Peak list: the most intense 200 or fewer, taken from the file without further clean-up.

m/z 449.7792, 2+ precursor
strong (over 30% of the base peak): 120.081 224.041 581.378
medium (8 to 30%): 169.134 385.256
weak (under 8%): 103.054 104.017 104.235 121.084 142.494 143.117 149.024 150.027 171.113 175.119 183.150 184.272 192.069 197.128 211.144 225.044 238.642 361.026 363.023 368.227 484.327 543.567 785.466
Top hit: LGFPVPIR [confident, 99%]
Bonds covered: 6 of 7
Protein: Asparagine synthetase [glutamine-hydrolyzing] 1 (asnB, P54420)
Position in protein: 545-552
Taxon: Bacillus subtilis
Assigned peaks: 120.081 immonium F, 581.378 y5, 385.256 y3, 169.134 int(PV-CO), 197.128 int(PV), 785.466 y7, 368.227 y3-NH3, 175.119 y1, 484.327 y4, 171.113 b2, 121.084 immonium F M+1, 143.117 a2, 183.150 int(PI-CO), 211.144 int(PI)

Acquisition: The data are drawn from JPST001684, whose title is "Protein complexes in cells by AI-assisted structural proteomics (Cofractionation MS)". organism=Bacillus subtilis subsp. subtilis str. 168. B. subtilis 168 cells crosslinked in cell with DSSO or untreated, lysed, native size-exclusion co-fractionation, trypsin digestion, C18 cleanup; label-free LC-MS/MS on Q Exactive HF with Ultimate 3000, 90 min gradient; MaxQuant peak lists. enzyme=trypsin.